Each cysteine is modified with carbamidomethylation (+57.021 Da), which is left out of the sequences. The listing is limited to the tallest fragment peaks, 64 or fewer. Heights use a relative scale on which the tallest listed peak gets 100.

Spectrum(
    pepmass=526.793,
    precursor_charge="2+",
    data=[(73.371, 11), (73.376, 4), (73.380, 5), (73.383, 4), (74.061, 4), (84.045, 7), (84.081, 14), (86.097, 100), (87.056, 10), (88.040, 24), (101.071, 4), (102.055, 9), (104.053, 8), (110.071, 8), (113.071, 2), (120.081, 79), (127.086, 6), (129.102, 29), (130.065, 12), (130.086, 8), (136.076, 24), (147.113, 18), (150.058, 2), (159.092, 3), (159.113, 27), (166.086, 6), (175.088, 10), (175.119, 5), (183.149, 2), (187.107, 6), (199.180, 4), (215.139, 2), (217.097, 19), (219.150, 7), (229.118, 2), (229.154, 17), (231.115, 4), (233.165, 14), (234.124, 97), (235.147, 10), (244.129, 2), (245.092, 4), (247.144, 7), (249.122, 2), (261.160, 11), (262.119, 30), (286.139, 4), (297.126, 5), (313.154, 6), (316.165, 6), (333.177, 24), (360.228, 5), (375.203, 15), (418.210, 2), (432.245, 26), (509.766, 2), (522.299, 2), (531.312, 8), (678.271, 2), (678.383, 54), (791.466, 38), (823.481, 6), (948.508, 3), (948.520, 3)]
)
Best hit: NFIFVVGEK (confidence 0.99)
Modified residues: none
Elemental formula: C51H77N11O13
Calculated mass: 1051.5702 Da
Intensity explained: 69%
Backbone bonds with an ion: 6 of 8
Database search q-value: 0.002
Protein: threonine--tRNA ligase (NEMVEDRAFT_v1g219591, A7SYN6)
Position in protein: 507-515
Species: Nematostella vectensis
Neutral mass: 1051.571 Da
Interpreted peaks: immonium L/I = 86.097, a2 = 234.124, immonium F = 120.081, y6 = 678.383, y7 = 791.466, b2 = 262.119, y1-H2O = 129.102, y4 = 432.245, y3 = 333.177, y1 = 147.113, b3 = 375.203, immonium K-NH3 = 84.081, internal-FI-CO = 233.165, internal-FI = 261.160, a1 = 87.056, immonium E = 102.055, y1-NH3 = 130.086, y5 = 531.312, internal-FV-CO = 219.150, immonium E-H2O = 84.045, internal-FV = 247.144, internal-IFV = 360.228, b2-NH3 = 245.092, internal-VGE = 286.139

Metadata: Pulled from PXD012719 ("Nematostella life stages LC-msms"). Sample organism: Nematostella vectensis. Protease: trypsin. Acquisition instrument: Q Exactive. Peaks come from MaxQuant's processed lists, in which most multiply charged fragments are given as 1+.